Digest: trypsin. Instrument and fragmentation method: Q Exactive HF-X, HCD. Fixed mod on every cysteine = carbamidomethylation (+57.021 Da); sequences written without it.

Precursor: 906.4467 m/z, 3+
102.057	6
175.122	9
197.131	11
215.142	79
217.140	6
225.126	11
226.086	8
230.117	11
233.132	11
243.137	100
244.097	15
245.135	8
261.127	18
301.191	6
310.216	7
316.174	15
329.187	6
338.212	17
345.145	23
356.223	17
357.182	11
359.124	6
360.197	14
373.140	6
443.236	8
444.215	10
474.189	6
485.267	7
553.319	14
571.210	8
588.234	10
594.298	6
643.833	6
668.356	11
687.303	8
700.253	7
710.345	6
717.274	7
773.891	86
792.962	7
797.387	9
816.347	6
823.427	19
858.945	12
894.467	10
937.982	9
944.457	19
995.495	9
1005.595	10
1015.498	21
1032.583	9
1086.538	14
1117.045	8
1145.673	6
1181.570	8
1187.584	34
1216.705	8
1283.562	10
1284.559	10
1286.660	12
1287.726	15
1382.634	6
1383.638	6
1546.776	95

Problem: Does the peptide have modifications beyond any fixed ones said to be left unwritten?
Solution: None to report.

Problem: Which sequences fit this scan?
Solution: EIIENEDSAAVPYVTAAFEDSYKR, 99%

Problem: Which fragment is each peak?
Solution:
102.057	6 a1
175.122	9 y1
197.131	11 internal-VP
215.142	79 a2
217.140	6 ?
225.126	11 b2-H2O
226.086	8 internal-EN-H2O
230.117	11 internal-SAA
233.132	11 internal-PY-CO
243.137	100 b2
244.097	15 internal-EN
245.135	8 ?
261.127	18 internal-PY
301.191	6 ?
310.216	7 ?
316.174	15 ?
329.187	6 internal-SAAV
338.212	17 b3-H2O
345.145	23 internal-DSAA
356.223	17 b3
357.182	11 internal-IEN
359.124	6 internal-NED
360.197	14 internal-VPY
373.140	6 internal-ENE
443.236	8 ?
444.215	10 ?
474.189	6 ?
485.267	7 b4
553.319	14 y4
571.210	8 ?
588.234	10 ?
594.298	6 y10 2+
643.833	6 y11 2+
668.356	11 ?
687.303	8 ?
700.253	7 ?
710.345	6 b6-H2O
717.274	7 ?
773.891	86 y13 2+
792.962	7 ?
797.387	9 y6
816.347	6 ?
823.427	19 y14 2+
858.945	12 y15 2+
894.467	10 y16 2+
937.982	9 y17 2+
944.457	19 y7
995.495	9 y18 2+
1005.595	10 ?
1015.498	21 y8
1032.583	9 ?
1086.538	14 y9
1117.045	8 y20 2+
1145.673	6 ?
1181.570	8 y21 2+
1187.584	34 y10
1216.705	8 ?
1283.562	10 ?
1284.559	10 ?
1286.660	12 y11
1287.726	15 ?
1382.634	6 ?
1383.638	6 ?
1546.776	95 y13